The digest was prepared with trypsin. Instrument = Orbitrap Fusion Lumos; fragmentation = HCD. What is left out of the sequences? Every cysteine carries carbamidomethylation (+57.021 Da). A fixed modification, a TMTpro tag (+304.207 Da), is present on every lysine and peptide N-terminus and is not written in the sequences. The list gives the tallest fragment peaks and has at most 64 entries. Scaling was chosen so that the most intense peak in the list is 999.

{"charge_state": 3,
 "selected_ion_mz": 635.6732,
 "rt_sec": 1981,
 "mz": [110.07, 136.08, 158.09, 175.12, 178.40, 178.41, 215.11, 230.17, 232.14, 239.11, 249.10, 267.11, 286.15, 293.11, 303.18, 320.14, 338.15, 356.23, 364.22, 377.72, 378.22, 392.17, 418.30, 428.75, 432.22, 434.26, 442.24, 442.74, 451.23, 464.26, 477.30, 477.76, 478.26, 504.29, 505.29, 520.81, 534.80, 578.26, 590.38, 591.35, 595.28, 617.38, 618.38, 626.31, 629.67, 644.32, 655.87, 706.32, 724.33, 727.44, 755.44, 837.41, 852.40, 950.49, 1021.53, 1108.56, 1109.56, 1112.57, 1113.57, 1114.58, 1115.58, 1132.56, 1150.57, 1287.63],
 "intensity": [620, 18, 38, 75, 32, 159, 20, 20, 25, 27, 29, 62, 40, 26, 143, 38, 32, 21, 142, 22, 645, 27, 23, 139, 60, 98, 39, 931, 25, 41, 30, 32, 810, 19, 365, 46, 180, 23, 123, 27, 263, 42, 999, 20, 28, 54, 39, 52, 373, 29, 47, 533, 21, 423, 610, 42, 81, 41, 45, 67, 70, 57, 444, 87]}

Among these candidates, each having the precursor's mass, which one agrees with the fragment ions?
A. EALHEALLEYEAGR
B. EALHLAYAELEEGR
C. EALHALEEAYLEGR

Which one? A, EALHEALLEYEAGR. b and y ions matched to peaks: 22 for A, 10 for B and 12 for C.

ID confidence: high
Matched peaks:
110.07	Imm-H
136.08	Imm-Y
158.09	y1-NH3
175.12	y1
215.11	y2-NH3
232.14	y2
239.11	int. HE-CO
249.10	int. HE-H2O
267.11	int. HE
286.15	y3-NH3
293.11	int. EY
303.18	y3
320.14	int. HEA-H2O
338.15	int. HEA
378.22	b4 2+
432.22	y4
434.26	b1
442.74	b5 2+
451.23	int. ALHE
477.30	a2
478.26	b6 2+
505.29	b2
534.80	b7 2+
578.26	y5-NH3
590.38	a3
591.35	b8 2+
595.28	y5
618.38	b3
629.67	parent-H2O 3+
644.32	y11 2+
655.87	b9 2+
706.32	y6-H2O
724.33	y6
727.44	a4
755.44	b4
837.41	y7
950.49	y8
1021.53	y9
1132.56	y10-H2O
1150.57	y10
1287.63	y11